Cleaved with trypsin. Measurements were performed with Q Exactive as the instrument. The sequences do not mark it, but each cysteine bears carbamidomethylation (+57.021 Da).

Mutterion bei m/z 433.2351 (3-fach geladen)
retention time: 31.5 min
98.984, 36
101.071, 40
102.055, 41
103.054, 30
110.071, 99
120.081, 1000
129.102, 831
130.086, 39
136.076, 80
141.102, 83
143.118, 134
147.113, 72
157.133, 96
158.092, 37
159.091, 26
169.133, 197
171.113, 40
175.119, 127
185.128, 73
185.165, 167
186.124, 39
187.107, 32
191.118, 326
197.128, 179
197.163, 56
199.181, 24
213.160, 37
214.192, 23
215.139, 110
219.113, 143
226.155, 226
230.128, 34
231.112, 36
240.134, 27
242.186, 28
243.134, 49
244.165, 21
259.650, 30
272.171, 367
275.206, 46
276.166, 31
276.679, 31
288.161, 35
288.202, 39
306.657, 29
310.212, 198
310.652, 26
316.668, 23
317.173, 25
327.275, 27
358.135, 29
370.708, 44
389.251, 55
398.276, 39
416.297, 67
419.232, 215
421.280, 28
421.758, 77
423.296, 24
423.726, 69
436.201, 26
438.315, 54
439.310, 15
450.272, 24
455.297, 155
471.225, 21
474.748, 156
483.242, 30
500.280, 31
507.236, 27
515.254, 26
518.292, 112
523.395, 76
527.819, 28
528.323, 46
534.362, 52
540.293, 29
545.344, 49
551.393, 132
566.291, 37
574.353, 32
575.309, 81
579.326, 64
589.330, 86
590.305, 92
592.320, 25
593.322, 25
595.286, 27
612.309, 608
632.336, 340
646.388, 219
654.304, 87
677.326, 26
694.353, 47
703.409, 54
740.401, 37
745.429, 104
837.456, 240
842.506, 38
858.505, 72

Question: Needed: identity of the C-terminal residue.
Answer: Residue: arginine (R).

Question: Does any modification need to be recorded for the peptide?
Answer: No, nothing to report.

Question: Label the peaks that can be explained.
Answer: imm. E = 102.055; imm. F = 120.081; y1-NH3 = 158.092; y1 = 175.119; a2 = 191.118; b2 = 219.113; y2 = 272.171; y5²⁺ = 306.657; y6²⁺ = 370.708; y7²⁺ = 419.232; y8-H2O²⁺ = 474.748; y4 = 515.254; y9²⁺ = 540.293; internal PKPNE = 566.291; y5-NH3 = 595.286; y5 = 612.309; y6 = 740.401; y7 = 837.456

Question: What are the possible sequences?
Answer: FALEPKPNEPR
Reliability: 99%
Likely co-fragmented peptide: KIPVLIGGGGEKK (3+), giving y1 = 147.113; b2 = 242.186; y2 = 275.206; y5 = 518.292; b5 = 551.393; y7 = 632.336; y9 = 858.505